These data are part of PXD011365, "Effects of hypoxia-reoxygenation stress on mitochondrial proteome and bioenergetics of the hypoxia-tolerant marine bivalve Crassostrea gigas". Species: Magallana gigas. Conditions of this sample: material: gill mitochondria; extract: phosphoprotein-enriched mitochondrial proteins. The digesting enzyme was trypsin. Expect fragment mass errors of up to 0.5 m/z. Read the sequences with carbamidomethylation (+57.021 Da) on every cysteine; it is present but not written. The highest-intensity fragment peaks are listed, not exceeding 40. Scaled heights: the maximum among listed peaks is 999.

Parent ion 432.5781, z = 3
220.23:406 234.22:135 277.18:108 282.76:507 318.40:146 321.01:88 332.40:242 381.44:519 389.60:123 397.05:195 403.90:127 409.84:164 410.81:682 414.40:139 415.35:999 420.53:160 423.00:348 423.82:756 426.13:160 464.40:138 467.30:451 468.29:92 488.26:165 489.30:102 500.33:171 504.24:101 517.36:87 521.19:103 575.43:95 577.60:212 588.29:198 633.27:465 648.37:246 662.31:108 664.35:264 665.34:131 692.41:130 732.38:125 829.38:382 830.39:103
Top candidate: KQPIPVEDLEK
How sure: firm
Elemental formula: C58H98N14O19
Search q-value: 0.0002
Measured neutral mass: 1294.712 Da
Residues the ladder does not order: K1-I4, D8-K11
Interpreted peaks:
  504.24 y4
  633.27 y5
  732.38 y6
  829.38 y7
  415.35 y7++
  467.30 b4
  234.22 b4++
  282.76 b5++
  332.40 b6++
  397.05 b7++
  575.43 b10++ or y10-H2O++
  468.29 b4 iso1
  830.39 y7 iso1